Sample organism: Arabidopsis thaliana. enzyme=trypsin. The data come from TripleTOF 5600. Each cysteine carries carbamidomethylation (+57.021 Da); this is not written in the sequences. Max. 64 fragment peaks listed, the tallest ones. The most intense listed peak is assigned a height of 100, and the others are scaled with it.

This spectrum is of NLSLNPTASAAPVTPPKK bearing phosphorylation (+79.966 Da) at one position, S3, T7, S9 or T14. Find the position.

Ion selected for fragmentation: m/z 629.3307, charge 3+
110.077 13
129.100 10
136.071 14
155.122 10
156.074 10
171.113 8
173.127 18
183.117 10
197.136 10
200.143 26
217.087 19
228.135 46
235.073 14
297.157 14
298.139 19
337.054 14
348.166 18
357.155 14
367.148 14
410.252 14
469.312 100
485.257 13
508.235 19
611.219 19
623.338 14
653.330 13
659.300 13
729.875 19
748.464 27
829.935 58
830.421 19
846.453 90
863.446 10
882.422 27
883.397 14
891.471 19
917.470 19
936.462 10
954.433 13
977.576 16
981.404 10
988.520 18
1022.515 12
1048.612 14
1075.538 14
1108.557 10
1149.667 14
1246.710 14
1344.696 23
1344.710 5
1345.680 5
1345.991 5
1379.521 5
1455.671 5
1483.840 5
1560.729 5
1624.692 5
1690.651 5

A modification at T14 accounts for y7 at 846.453, y8 at 917.470 and y9 at 988.520, whereas one at S9 does not. The signal assigned to y7 at 846.453, y8 at 917.470 and y9 at 988.520 is compatible with T14 and not with T7. Looking at y7 at 846.453, y8 at 917.470 and y13 at 1344.696, the match is with T14, not with S3. The position is T14, as in NLSLNPTASAAPVT[+79.9663]PPKK.

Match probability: 99%
Ions assigned:
228.135	b2
297.157	b3-H2O
298.139	b3-NH3
410.252	y8-H3PO4++
469.312	y4
623.338	p-H2O+++
729.875	y14++
748.464	y7-H3PO4
829.935	y16++
846.453	y7
917.470	y8
977.576	y10-H3PO4
988.520	y9
1022.515	b11-H2O
1048.612	y11-H3PO4
1075.538	y10
1149.667	y12-H3PO4
1246.710	y13-H3PO4
1344.696	y13